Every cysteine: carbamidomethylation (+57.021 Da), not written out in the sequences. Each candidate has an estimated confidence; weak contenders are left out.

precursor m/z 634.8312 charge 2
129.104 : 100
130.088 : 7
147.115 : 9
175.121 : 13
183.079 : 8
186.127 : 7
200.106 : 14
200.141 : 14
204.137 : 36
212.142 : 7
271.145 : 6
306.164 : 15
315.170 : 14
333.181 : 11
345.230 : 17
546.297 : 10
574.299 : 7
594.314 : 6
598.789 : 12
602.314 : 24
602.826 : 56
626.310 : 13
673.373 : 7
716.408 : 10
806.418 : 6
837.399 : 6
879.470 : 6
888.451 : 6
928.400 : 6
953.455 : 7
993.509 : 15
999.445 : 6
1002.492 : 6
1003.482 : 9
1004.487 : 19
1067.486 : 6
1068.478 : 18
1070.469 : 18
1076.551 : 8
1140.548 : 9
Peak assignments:
* 147.12 = y(1) +K
* 204.14 = y(2) +G
* 333.18 = y(3) +E
* 546.30 = y(5) +NV
* 716.41 = y(7) +AV
* 879.47 = y(8) +Y
* 993.51 = y(9) +N
* 1140.55 = y(10) +M(+15.99)
* 837.40 = b(7)
* 129.10 = y(1)-H2O
* 130.09 = y(1)-NH3
* 186.13 = y(2)-H2O
* 315.17 = y(3)-H2O
* 1076.55 = y(10)-CH4SO
* 212.14 = b(2)-CH4SO
* 602.83 = precursor-CH4SO++
* 626.31 = precursor-NH3++
Peptide candidates:
  KM(+15.99)NYAVNVEGK (prob. 90%)
PTMs: oxidation on M2
Calculated mass: 1267.6231 Da
Matched intensity: 56%
Backbone bonds with an ion: 9 of 10
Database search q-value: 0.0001
Organism: Carnobacterium maltaromaticum
Observed mass: 1267.648 Da
Residues the ladder does not order: A5-V6

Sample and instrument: Recorded for this sample: material: bacterial cells; medium: meat simulation medium; time: exponential growth phase. Digestion enzyme: trypsin. Spectra were acquired by HCD fragmentation; the instrument was Q Exactive HF-X.